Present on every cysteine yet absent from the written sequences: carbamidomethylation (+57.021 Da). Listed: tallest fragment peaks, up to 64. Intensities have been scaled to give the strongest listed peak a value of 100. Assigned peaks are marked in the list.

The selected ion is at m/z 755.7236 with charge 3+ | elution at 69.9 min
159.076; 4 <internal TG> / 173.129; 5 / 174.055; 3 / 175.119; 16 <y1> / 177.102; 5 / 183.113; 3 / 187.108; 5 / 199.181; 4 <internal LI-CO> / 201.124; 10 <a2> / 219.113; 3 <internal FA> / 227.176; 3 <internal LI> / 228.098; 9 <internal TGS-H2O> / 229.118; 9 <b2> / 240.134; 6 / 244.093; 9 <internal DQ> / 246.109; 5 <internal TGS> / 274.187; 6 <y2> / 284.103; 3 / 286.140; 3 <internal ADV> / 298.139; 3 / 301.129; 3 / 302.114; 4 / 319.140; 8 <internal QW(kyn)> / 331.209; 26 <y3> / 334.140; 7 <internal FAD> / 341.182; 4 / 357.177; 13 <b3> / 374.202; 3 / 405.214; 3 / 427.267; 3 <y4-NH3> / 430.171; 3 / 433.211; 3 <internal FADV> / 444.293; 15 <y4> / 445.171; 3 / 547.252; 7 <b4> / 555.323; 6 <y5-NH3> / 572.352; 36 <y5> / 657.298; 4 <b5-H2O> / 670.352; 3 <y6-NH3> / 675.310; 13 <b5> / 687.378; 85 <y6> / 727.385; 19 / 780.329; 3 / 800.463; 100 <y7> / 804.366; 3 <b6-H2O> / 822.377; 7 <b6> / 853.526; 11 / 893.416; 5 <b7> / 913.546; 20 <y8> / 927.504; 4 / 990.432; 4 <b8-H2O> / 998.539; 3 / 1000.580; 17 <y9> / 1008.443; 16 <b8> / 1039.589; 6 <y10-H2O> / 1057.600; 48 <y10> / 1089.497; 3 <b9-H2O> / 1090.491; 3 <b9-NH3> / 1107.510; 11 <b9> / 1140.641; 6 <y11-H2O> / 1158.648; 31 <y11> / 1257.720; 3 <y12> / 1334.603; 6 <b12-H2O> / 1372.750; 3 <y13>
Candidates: {"LDQW(kyn)QFADVTGSLIDQLGVR": 0.90}
Molecular formula: C100H157N27O33
Precursor error: +2.3 ppm
Explained intensity: 86%
Bond coverage: 18 of 19
From protein: Alkyl hydroperoxide reductase C (BJN34_07395, A0A1U9ULR7)

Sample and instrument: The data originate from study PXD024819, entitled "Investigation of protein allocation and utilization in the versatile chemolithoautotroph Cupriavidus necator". Taxonomy: Cupriavidus necator H16. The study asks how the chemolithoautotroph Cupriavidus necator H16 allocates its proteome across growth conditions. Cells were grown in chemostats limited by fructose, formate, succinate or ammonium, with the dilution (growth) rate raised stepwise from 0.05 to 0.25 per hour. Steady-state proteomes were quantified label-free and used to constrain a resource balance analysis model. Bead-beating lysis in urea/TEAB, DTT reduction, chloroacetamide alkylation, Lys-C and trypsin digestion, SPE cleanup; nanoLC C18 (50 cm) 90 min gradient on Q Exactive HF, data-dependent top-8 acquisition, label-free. Sample conditions: strain: H16 (DSM 428); genome: GCA_000009285.2; material: whole cells; setting: chemostat steady state; medium: minimal medium, ammonium limitation (fructose carbon source); dilution rate: 0.25 per hour. Protease used: trypsin. Data were collected with HCD fragmentation on Q Exactive HF.